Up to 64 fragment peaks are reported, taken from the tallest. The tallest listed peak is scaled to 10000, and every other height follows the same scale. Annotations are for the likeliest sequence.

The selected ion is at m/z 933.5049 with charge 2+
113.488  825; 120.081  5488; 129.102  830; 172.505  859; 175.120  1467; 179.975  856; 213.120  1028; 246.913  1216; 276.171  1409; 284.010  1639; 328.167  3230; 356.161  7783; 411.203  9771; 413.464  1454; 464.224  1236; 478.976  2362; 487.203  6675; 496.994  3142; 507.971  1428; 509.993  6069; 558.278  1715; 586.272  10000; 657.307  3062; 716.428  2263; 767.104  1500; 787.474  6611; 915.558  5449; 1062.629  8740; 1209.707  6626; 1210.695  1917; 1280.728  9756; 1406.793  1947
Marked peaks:
y1 175.120
y6 716.428
y7 787.474
y8 915.558
y9 1062.629
y10 1209.707
y11 1280.728
b3 356.161
b4 487.203
b5 586.272
b6 657.307
a3 328.167
a5 558.278
internal FK 276.171
imm. F 120.081
Best candidate: (pyro)-QPFMVAFFKASEVLLR
Match confidence: 99%
Formula: C90H136N20O21S | Calculated monoisotopic mass: 1864.9910 Da | Cleavages seen: 9 of 15 | Organism: Homo sapiens | Precursor neutral mass: 1864.995 Da | Order not fixed by the main ion series: Q1-F3, S11-L15

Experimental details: Source organism: Homo sapiens. The sample was digested using trypsin. Frag. method: HCD.